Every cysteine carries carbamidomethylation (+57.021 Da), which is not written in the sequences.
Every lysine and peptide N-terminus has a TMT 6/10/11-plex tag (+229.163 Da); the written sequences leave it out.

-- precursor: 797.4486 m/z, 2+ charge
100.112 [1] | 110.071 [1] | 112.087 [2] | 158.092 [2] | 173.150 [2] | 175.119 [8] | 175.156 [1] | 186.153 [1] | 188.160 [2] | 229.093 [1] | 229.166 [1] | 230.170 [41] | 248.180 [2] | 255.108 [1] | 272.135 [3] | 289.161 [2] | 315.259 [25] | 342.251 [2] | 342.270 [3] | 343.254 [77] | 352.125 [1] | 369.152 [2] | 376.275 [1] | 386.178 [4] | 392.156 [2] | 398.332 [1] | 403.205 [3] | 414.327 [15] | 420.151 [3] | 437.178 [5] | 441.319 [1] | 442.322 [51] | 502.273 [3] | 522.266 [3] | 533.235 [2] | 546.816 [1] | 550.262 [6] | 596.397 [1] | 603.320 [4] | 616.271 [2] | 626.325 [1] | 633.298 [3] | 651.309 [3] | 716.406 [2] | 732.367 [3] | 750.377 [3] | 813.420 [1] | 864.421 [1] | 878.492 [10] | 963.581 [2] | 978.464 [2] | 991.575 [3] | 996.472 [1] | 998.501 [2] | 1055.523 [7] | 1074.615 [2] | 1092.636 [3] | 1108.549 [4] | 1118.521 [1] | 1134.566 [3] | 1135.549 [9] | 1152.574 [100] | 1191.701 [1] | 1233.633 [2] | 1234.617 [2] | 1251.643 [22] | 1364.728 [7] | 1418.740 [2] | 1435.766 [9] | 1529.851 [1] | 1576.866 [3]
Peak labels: 112.087 = imm(R-17), 158.092 = y1-17, 175.119 = y1, 229.093 = internal NN, 230.170 = intact tag, 272.135 = y2-17, 289.161 = y2, 315.259 = a1, 343.254 = b1, 386.178 = y3-17, 403.205 = y3, 414.327 = a2, 437.178 = internal PGE(-18.01)GN, 442.322 = b2, 502.273 = y4, 550.262 = internal PGE(-18.01)GNI, 596.397 = b4, 603.320 = y5, 626.325 = y12^2, 716.406 = y6, 813.420 = y7-17, 878.492 = b7, 963.581 = a8, 991.575 = b8, 998.501 = y9, 1055.523 = y10, 1074.615 = b9-18, 1134.566 = y11-18, 1135.549 = y11-17, 1152.574 = y11, 1191.701 = b10, 1233.633 = y12-18, 1234.617 = y12-17, 1251.643 = y12
First choice: LVPGE(-18.01)GNITVNNR, fairly high, 85%; or something unlisted, very low, 15%
PTMs: dehydration on E5
Elemental formula: C66[13C]4H117N20[15N]O21
Calculated monoisotopic mass: 1592.8837 Da
Mass error: -0.7 ppm
Explained intensity: 83%
Cleavages seen: 10 of 12
Stretches of unproven order: E5-N7

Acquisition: The sample was taken from Staphylococcus aureus. Two-dimensional thermal proteome profiling (temperature and ticagrelor concentration) was used to find proteins whose stability or abundance changes when Staphylococcus aureus lysate or live cells are exposed to the antiplatelet drug ticagrelor. This was part of a study of drug combinations in Gram-positive bacteria, where ticagrelor synergised with cationic antibiotics. The sample: tmt mix: ticagrelor doses and temperatures (2D thermal proteome profiling). Digestion enzyme: trypsin. For these measurements the instrument was Q Exactive.